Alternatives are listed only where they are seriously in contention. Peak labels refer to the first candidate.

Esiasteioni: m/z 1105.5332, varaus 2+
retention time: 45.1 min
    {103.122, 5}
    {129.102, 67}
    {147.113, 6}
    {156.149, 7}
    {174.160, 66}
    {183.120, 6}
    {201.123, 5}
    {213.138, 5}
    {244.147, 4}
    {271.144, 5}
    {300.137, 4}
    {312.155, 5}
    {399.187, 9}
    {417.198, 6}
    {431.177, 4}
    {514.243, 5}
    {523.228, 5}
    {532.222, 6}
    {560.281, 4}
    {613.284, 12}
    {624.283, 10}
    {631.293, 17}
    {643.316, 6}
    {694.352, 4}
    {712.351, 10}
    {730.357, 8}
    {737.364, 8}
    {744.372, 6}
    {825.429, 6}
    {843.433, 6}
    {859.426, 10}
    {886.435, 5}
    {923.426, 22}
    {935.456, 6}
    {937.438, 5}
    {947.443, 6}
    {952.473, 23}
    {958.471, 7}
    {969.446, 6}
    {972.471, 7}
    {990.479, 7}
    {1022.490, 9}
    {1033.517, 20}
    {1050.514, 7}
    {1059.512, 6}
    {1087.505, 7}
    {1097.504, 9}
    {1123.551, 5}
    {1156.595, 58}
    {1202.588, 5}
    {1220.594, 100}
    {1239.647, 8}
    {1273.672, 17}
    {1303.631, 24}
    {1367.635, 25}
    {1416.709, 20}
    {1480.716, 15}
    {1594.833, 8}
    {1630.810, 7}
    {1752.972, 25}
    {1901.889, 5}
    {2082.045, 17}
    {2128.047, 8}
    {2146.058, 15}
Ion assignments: 523.23: y5, 624.28: y6, 737.36: y7, 923.43: y9, 1022.49: y10, 1123.55: y11, 1220.59: y12, 1367.64: y13, 1480.72: y14, 201.12: b2, 417.20: b4, 631.29: b6, 730.36: b7, 843.43: b8, 990.48: b9, 560.28: y6-CH4SO, 859.43: y9-CH4SO, 1156.60: y12-CH4SO, 1202.59: y12-H2O, 1303.63: y13-CH4SO, 1416.71: y14-CH4SO, 1630.81: y16-CH4SO, 312.16: b3-H2O, 399.19: b4-H2O, 613.28: b6-H2O, 712.35: b7-H2O, 825.43: b8-H2O, 972.47: b9-H2O, 431.18: internal ESVD
Proposed peptide: VTESVDVLM[Oxidation]PTVGEITGGSM[Oxidation]R
Reliability: 99%
Matched intensity: 51%; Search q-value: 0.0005; Measured neutral mass: 2209.052 Da; Stretches of unproven order: V1-T2, E3-S4, V5-D6, G13-E14, G17-R21

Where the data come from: Digested with trypsin.